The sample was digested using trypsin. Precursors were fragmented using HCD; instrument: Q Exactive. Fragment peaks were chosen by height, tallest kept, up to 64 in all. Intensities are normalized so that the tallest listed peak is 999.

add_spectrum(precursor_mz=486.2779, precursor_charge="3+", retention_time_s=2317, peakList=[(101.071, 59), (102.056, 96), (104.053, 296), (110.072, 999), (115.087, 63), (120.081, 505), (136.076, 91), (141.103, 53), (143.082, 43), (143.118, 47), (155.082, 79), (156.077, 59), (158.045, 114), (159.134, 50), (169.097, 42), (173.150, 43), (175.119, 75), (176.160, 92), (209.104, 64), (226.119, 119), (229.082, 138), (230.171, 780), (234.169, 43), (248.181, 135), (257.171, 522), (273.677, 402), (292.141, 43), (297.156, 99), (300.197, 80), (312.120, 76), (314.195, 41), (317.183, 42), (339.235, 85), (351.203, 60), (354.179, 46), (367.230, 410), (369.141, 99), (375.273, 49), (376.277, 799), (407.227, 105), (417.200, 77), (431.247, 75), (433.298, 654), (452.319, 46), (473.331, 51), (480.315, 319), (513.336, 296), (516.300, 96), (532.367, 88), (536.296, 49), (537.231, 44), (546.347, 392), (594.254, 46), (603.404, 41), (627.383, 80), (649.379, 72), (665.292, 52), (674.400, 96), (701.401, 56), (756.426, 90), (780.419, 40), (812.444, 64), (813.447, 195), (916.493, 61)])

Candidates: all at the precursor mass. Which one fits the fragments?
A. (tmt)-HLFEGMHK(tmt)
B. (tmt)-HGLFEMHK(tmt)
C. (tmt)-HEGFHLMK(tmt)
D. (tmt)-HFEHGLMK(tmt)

A
Totals of matched b and y ions: 12 for A, 6 for B, 2 for C and 2 for D.

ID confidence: 99%
Interpreted peaks: 102.056 immonium E | 104.053 immonium M | 110.072 immonium H | 120.081 immonium F | 230.171 tag ion | 257.171 y2++ | 314.195 b3++ | 339.235 a1+ | 351.203 y4++ | 367.230 b1+ | 376.277 y1+ | 407.227 b5++ | 452.319 a2+ | 480.315 b2+ | 513.336 y2+ | 627.383 b3+ | 701.401 y4+ | 756.426 b4+ | 813.447 b5+